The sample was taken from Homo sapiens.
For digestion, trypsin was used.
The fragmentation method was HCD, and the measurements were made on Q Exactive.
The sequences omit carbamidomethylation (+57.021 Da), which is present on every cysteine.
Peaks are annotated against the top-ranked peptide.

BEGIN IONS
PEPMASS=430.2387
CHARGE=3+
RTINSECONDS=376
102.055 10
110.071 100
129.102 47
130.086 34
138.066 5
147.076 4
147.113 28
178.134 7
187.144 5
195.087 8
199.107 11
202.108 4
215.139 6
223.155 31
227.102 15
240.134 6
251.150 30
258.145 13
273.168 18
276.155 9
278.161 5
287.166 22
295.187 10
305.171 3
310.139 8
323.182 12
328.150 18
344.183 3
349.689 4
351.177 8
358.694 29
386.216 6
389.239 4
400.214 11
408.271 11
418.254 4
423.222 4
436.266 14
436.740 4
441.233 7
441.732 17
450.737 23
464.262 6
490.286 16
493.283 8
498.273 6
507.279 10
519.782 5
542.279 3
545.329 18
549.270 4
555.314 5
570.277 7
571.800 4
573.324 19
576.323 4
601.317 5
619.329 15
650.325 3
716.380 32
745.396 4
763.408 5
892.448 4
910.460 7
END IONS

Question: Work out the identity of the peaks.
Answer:
- 102.06: Imm-E
- 110.07: Imm-H
- 129.10: y1-H2O
- 130.09: y1-NH3
- 147.11: y1
- 223.16: a2
- 251.15: b2
- 258.15: y2-H2O
- 276.16: y2
- 389.24: y3
- 441.73: b8-H2O 2+
- 450.74: b8 2+
- 498.27: b9-H2O 2+
- 507.28: b9 2+
- 519.78: y9 2+
- 571.80: b10 2+
- 576.32: y10 2+
- 745.40: b7-H2O
- 763.41: b7

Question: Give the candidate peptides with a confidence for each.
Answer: HLAQALEHLEK (confidence 0.98)

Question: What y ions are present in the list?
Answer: y1, y2, y3, y9 and y10.

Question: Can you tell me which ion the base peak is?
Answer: m/z 110.071, ion Imm-H, the immonium ion of histidine.

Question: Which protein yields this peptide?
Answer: Adenomatous polyposis coli protein 2 (APC2, O95996), residues 734 to 744.